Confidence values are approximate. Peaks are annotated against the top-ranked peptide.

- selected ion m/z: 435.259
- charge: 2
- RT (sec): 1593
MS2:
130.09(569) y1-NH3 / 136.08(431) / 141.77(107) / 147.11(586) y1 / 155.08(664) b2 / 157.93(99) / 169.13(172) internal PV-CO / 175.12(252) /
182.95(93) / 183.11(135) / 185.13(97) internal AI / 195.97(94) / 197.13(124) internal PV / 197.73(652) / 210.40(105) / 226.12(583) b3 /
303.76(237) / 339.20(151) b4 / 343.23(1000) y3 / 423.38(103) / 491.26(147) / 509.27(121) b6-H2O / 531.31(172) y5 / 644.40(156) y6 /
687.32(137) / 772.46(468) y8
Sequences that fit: {"PGAISTPVK": "firm, 99%"}
PTMs: none | Molecular formula: C39H68N10O12 | Theoretical neutral mass: 868.5018 Da | Matched intensity: 65% | Bonds covered: 6 of 8 | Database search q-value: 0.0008 | Taxon: Equus caballus | Precursor neutral mass: 868.503 Da

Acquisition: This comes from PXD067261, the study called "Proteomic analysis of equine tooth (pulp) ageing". Species of origin: Equus caballus. The sample: material: dental pulp of cheek tooth; extract: guanidine hydrochloride extract. enzyme=trypsin. Instrument = Q Exactive HF.